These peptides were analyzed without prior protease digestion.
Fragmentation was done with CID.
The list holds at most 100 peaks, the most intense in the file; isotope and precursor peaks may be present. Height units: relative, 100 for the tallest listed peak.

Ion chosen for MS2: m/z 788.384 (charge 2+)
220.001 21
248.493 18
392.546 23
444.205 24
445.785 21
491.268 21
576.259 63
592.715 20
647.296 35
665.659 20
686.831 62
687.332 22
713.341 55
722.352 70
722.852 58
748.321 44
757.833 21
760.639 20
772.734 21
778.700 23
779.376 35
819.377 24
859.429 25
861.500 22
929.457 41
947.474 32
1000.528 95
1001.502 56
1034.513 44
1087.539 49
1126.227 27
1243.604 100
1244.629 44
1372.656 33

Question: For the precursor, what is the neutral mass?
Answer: Multiplying (m/z − 1.00728) by 2 gives a neutral mass of 1574.753 Da.

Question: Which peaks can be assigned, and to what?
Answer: 576.26 [y6]; 647.30 [y7]; 819.38 [y9]; 947.47 [y10]; 1034.51 [y11]; 929.46 [b9]; 1087.54 [b11]; 1243.60 [b13]; 1372.66 [b14]; 686.83 [b14^2]; 722.35 [b15^2]; 713.34 [b15-H2O^2]; 779.38 [precursor-H2O^2]; 687.33 [b14^2 M+1]; 722.85 [b15^2 M+1]

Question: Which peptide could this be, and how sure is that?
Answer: NNALESKTAASGVEAN
How sure: 0.99

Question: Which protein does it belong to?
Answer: PDZ and LIM domain protein 1 (PDLIM1, O00151), residues 160 to 175.